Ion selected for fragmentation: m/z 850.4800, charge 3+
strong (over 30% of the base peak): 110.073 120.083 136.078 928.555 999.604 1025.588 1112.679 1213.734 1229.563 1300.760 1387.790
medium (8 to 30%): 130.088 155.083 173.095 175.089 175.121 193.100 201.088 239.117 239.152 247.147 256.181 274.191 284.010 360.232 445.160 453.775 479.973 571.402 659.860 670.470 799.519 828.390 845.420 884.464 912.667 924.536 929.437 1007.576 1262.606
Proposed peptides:
1. VRPQASLTATHSSTLAEEVVALLR (confidence 99%)
PTMs: none
Calculated mass: 2548.3973 Da
Precursor error: +8.2 ppm
Source protein: E3 ubiquitin-protein ligase HERC2 (HERC2, O95714)
Protein positions: 2128-2151
Observed mass: 2548.418 Da
Stretches of unproven order: V1-R2, P3-A9, V20-L23
Fragment matches:
  175.121 y1 +R
  571.402 y5
  670.470 y6 +V
  799.519 y7 +E
  928.555 y8 +E
  999.604 y9 +A
  1112.679 y10 +L
  1213.734 y11 +T
  1300.760 y12 +S
  1387.790 y13 +S
  256.181 b2 +VR
  924.536 b9
  1025.588 b10 +T
  239.152 b2-NH3
  453.775 b9-H2O(2+)
  1007.576 b10-H2O
  659.860 b13-H2O(2+)
  155.083 internal-TA-H2O
  173.095 internal-TA
  201.088 internal-AE
  239.117 internal-TH
  110.073 H immonium

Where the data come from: The sample was obtained from Homo sapiens. Protein digestion was performed with trypsin. Ions fragmented via HCD.